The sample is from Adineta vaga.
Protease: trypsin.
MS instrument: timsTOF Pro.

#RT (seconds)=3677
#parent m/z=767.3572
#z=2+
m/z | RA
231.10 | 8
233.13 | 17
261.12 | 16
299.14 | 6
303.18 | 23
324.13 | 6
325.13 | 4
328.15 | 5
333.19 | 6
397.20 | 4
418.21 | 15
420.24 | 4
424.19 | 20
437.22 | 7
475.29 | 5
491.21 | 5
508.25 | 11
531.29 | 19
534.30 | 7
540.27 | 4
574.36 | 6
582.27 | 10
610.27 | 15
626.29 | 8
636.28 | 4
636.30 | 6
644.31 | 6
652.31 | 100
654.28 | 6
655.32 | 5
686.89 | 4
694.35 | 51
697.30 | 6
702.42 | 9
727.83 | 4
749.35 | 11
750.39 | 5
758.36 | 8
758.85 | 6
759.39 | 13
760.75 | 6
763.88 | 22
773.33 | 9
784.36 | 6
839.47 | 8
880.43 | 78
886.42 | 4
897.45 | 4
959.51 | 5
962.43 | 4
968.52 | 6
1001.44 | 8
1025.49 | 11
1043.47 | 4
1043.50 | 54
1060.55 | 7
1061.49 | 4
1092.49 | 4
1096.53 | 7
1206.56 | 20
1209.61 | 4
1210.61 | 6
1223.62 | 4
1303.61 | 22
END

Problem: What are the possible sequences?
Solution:
1. TEPYYWYLDQR (near certain)

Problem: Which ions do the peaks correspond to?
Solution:
| m/z | ion |
|---|---|
| 652.31 | y9++ |
| 880.43 | y6 |
| 1043.50 | y7 |
| 694.35 | y5 |
| 303.18 | y2 |
| 1303.61 | y9 |
| 424.19 | int. PYY |
| 1206.56 | y8 |
| 531.29 | y4 |
| 233.13 | int. PY-CO |
| 261.12 | int. PY |
| 418.21 | y3 |
| 610.27 | int. PYYW |
| 1025.49 | y7-H2O |
| 773.33 | int. PYYWY |
| 231.10 | b2 |
| 626.29 | a5 |
| 758.85 | parent-NH3++ |
| 654.28 | b5 |
| 328.15 | b3 |
| 491.21 | b4 |
| 636.28 | b5-H2O |
| 886.42 | int. PYYWYL |

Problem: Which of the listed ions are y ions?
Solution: y2, y3, y4, y5, y6, y7, y8 and y9.